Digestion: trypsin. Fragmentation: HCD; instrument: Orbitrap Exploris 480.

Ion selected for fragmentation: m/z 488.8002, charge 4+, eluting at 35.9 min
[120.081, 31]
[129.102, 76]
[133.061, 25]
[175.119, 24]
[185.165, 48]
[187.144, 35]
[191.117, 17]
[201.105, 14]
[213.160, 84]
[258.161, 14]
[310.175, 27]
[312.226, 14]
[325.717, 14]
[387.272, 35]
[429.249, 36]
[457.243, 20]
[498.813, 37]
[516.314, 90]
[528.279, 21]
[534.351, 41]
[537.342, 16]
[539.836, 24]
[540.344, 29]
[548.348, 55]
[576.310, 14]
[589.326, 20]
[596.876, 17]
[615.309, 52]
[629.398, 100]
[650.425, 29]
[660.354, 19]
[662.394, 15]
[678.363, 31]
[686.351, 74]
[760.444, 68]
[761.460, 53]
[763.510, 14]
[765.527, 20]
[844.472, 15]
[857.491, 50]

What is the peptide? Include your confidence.
KIGQLKLTNVPMLEVLR - confident, 99%

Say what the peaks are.
175.12 (y1); 387.27 (y3); 516.31 (y4); 629.40 (y5); 760.44 (y6); 857.49 (y7); 429.25 (y7^2); 498.81 (b9^2); 548.35 (b10^2); 596.88 (b11^2); 662.39 (b12^2); 325.72 (b6-H2O^2); 539.84 (b10-NH3^2); 185.17 (int VL-CO); 213.16 (int VL)
Likely also present: AFKIMSVASAFYK (3+), giving 310.18 (y2); 457.24 (y3); 528.28 (y4); 678.36 (b6); 686.35 (y6)